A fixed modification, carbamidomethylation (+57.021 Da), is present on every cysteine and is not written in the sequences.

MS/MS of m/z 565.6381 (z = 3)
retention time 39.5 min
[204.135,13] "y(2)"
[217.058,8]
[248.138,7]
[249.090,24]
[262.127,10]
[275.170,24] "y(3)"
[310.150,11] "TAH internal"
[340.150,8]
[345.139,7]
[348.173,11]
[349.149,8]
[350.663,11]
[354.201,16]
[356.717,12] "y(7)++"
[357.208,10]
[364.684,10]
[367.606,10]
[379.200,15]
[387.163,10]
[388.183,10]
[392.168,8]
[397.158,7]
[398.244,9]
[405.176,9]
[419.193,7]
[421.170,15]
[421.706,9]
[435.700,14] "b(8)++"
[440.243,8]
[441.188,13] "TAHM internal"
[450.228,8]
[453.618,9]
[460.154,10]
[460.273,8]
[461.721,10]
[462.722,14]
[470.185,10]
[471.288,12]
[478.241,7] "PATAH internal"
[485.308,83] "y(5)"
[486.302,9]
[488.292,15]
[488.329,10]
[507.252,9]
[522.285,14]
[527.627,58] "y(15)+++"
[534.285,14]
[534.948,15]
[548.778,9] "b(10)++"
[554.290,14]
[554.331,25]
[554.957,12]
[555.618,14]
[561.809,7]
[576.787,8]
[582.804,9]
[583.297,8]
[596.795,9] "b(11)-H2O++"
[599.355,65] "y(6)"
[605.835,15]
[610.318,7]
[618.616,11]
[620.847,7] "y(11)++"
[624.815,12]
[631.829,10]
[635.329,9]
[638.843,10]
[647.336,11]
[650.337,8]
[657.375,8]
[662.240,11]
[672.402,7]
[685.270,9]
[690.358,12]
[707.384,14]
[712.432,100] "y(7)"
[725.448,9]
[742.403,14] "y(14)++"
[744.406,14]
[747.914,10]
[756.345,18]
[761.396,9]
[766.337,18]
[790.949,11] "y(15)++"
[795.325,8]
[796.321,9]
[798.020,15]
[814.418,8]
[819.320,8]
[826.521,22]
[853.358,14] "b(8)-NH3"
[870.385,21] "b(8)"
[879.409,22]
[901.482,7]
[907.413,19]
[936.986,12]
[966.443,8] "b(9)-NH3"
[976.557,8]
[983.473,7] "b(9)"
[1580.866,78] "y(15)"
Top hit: NPATAHMFIINPLAGK
Match confidence: high
Mods: none
Molecular formula: C77H123N21O20S
Matched intensity: 40%
Backbone bonds with an ion: 9 of 15
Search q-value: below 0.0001
Protein: Protease HtpX homolog (htpX, B8H051)
Measured neutral mass: 1693.892 Da
Order not fixed by the main ion series: A3-A5, H6-F8, P12-L13, G15-K16

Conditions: The biological source of the sample is Caulobacter vibrioides NA1000. Conditions of this sample: strain: NA1000; material: whole cells. Enzymatic digestion was performed using trypsin. Acquired on timsTOF Pro.